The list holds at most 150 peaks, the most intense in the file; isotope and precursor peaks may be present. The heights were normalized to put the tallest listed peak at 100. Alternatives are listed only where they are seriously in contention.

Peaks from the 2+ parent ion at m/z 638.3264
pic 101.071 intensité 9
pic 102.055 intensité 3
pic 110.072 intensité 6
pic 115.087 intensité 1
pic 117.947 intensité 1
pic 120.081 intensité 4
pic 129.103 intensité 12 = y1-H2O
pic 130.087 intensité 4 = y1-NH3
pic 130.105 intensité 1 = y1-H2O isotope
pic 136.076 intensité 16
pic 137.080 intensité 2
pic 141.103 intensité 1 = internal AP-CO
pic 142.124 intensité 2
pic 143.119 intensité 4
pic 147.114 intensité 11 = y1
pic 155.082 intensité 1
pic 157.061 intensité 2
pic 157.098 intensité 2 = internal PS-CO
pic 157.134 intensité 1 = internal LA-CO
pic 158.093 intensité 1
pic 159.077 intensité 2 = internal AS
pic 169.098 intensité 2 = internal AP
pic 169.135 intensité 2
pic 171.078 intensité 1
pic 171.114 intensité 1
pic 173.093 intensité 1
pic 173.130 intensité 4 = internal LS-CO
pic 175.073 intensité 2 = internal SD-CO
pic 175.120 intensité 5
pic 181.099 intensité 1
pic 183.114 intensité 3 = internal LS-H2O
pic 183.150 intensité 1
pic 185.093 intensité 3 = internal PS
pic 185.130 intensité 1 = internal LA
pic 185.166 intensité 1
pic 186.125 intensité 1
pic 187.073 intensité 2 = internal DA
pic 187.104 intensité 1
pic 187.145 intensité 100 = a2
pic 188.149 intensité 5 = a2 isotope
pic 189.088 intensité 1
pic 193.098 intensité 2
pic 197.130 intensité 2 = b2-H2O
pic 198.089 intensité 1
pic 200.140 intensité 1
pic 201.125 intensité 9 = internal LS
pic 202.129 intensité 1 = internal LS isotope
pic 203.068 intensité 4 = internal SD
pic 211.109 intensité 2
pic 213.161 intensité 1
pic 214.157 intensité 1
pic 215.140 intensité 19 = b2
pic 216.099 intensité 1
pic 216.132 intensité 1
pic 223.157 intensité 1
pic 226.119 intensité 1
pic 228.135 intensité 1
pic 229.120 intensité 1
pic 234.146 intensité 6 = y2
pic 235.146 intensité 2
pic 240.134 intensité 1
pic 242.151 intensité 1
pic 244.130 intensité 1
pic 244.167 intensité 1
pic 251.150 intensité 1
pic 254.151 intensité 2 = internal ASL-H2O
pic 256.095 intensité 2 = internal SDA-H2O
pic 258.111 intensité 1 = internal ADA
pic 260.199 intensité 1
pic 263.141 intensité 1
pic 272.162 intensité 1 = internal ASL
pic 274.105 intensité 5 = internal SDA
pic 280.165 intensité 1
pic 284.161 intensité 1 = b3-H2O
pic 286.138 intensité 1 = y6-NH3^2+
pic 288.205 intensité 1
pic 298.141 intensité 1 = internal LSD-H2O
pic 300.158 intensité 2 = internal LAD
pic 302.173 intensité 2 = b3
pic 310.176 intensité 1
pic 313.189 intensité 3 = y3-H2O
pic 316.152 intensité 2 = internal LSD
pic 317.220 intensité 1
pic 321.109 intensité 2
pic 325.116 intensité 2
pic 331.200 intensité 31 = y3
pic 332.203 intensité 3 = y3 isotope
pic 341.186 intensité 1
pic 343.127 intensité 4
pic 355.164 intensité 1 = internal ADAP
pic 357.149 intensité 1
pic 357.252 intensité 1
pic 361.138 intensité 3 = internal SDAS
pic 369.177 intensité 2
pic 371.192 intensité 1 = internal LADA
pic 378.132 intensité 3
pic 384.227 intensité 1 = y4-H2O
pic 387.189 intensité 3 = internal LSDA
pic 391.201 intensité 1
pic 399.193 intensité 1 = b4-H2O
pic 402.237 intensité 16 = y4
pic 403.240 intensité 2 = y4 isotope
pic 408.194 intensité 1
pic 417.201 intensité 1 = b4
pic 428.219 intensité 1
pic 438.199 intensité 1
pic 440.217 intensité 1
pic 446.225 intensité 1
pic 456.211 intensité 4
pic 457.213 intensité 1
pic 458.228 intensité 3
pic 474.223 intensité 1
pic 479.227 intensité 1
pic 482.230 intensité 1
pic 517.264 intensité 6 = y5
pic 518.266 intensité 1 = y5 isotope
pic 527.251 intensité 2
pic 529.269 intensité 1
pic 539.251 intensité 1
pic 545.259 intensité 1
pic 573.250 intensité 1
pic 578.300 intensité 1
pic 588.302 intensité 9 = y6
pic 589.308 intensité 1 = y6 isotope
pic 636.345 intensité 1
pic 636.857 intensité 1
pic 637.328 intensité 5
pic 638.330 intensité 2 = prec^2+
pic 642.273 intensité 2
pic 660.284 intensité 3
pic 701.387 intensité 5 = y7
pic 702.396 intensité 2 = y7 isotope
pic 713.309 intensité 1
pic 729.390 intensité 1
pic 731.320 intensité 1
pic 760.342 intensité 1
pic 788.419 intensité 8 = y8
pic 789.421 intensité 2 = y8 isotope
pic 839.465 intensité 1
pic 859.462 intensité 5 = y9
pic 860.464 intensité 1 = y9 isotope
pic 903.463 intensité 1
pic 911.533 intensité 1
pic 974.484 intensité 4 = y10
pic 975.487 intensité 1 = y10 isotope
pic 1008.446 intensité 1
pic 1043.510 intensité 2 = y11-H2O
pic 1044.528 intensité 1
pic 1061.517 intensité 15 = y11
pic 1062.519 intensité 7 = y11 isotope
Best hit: TLSDASLADAPSK
Posterior probability: 0.99
Modified residues: none
Chemical formula: C53H90N14O22
Monoisotopic mass: 1274.6354 Da
Error: +2.2 ppm
Intensity explained: 70%
Neutral mass: 1274.638 Da
Specificity: one end was not made by the enzyme
Order not fixed by the main ion series: T1-L2

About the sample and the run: Experimental condition: organism: human gut metagenome; material: feces; clinical group: healthy. The proteins had been digested by trypsin. Instrument and fragmentation method: orbitrap, HCD.